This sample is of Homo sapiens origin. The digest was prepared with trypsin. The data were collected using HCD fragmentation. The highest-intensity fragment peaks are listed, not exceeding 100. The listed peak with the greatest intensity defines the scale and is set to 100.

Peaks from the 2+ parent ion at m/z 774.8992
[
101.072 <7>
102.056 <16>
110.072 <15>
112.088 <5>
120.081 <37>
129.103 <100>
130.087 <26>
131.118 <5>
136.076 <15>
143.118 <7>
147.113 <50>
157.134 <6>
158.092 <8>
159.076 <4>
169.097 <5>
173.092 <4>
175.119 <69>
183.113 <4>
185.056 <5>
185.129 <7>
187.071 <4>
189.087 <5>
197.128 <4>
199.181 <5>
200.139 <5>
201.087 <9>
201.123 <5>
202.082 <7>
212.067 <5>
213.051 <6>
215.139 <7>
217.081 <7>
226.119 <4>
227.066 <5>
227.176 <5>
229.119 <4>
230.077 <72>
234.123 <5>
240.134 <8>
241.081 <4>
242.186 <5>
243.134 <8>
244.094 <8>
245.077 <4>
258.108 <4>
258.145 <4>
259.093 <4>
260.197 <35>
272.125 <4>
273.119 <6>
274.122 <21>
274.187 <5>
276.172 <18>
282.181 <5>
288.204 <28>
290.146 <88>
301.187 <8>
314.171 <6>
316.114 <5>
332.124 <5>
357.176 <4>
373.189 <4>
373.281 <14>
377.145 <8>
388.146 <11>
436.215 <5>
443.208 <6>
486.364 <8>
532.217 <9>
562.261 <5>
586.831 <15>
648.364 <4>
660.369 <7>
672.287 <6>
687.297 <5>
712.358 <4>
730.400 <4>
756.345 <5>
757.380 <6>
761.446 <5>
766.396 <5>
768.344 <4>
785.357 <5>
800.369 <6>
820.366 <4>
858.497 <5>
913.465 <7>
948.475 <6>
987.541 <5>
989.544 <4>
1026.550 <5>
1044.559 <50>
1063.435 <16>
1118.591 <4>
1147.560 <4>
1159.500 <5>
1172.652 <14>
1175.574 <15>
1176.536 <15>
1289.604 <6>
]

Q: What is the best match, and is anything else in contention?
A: {"DNFKGEENELLLK": "confident"}

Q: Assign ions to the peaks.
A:
129.103	y1-18
230.077	b2
147.113	y1
1044.559	y9
120.081	immonium F
260.197	y2
130.087	y1-17
102.056	immonium E
1063.435	b9
586.831	y10^2+
373.281	y3
1172.652	y10
532.217	b9^2+
377.145	b3
486.364	y4
660.369	y11^2+
202.082	a2
1289.604	b11
213.051	b2-17
858.497	y7
212.067	b2-18
987.541	y8
1026.550	y9-18
562.261	b5
316.114	int. GEE
1159.500	b10-17
242.186	y2-18
357.176	int. NEL

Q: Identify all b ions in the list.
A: b2, b3, b5, b9 and b11.